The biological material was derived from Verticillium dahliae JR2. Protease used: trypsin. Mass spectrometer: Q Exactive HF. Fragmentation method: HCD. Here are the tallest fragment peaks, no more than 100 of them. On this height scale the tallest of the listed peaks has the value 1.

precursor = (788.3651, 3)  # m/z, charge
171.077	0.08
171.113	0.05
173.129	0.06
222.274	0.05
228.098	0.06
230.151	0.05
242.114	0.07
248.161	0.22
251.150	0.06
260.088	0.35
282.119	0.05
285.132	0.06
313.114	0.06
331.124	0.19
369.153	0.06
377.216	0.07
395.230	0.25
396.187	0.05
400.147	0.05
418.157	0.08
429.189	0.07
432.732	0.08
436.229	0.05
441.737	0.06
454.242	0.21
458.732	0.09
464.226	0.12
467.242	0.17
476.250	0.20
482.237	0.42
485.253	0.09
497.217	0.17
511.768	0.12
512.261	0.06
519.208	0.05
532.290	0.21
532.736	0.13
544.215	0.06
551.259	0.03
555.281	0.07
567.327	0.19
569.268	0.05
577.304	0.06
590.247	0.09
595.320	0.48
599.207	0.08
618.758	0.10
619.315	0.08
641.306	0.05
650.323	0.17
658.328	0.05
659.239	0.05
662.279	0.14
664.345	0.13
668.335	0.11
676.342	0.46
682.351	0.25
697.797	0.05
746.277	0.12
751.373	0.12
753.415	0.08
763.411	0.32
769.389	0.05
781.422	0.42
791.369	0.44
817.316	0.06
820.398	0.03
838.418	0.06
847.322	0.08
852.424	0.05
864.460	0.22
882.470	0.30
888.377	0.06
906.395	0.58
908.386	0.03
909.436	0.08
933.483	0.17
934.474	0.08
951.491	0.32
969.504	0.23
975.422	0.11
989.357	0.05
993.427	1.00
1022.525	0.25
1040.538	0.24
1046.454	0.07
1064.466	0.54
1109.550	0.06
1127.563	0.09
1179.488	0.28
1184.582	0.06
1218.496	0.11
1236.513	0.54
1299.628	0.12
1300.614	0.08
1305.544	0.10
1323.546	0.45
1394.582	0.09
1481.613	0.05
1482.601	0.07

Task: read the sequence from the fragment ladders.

The precursor, m/z 788.3651 with charge state 3+, has neutral mass 2362.073 Da.

Starting from water plus a proton (19.018), the y series reads from the C-terminus:
y2 248.161: +229.143 = possibly K + T
y3 395.230: +147.069 = F
y4 532.290: +137.060 = H
y5 619.315: +87.025 = S
y6 676.342: +57.027 = G
y7 791.369: +115.027 = D
y8 906.395: +115.026 = D
y9 993.427: +87.032 = S
y10 1064.466: +71.039 = A
y11 1179.488: +115.022 = D
y12 1236.513: +57.025 = G
y13 1323.546: +87.033 = S
y14 1394.582: +71.036 = A
y15 1481.613: +87.031 = S
Intact peptide (MH+) less the final y ion: 881.47 = an unread stretch

b series, read from the N-terminus, starting from a proton (1.007):
b2 171.113: +170.106 = possibly A + V, or G + L/I
b ion 482.237: +311.124 = an unread stretch
b ion 595.320: +113.083 = L/I
b ion 682.351: +87.031 = S
b ion 781.422: +99.071 = V
b ion 882.470: +101.048 = T
b ion 969.504: +87.034 = S
b ion 1040.538: +71.034 = A
b ion 1127.563: +87.025 = S
b ion 1184.582: +57.019 = G
b ion 1299.628: +115.046 = D

Putting the steps together: (170.106 Da)(311.124 Da)LSVTSASGDASDDGSHF(229.143 Da). This is not a full sequence. L is written for L/I.

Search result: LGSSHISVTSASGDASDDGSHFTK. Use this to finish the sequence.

- LG: calculated 170.106, observed 170.106
- SSH: calculated 311.123, observed 311.124
- TK: calculated 229.143, observed 229.143
Total: 2362.067 Da calculated, 2362.073 Da from the precursor.

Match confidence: very strong
Peak labels:
ion	m/z
y9+	993.427
y8+	906.395
y12+	1236.513
y10+	1064.466
b6+	595.320
y6+	676.342
y13+	1323.546
y7+	791.369
b5+	482.237
b8+	781.422
internal SGD	260.088
b8-H2O+	763.411
b10-H2O+	951.491
b9+	882.470
y11+	1179.488
b7+	682.351
b11-H2O+	1022.525
y3+	395.230
b11+	1040.538
b10+	969.504
y2+	248.161
b9-H2O+	864.460
a5+	454.242
y4+	532.290
b10-H2O++	476.250
internal ASGD	331.124
a6+	567.327
y9++	497.217
y13++	662.279
b7-H2O+	664.345
y10++	532.736
b11-H2O++	511.768
b5-H2O+	464.226
b14+	1299.628
y9-H2O+	975.422
y12-H2O+	1218.496
y12++	618.758
y13-H2O+	1305.544
y11++	590.247
y14+	1394.582
b12+	1127.563
b10++	485.253
b9-H2O++	432.732
y5+	619.315
y3-H2O+	377.216
y10-H2O+	1046.454
internal GSHF	429.189
b12-H2O++	555.281
internal HI	251.150
b13+	1184.582
b6-H2O+	577.304
internal GSSH	369.153
b9++	441.737
y8-H2O+	888.377
b12-H2O+	1109.550
b14-H2O++	641.306
y6-H2O+	658.328
y7++	396.187
b2+	171.113
y14++	697.797
internal GSH	282.119
y15+	1481.613
a3+	230.151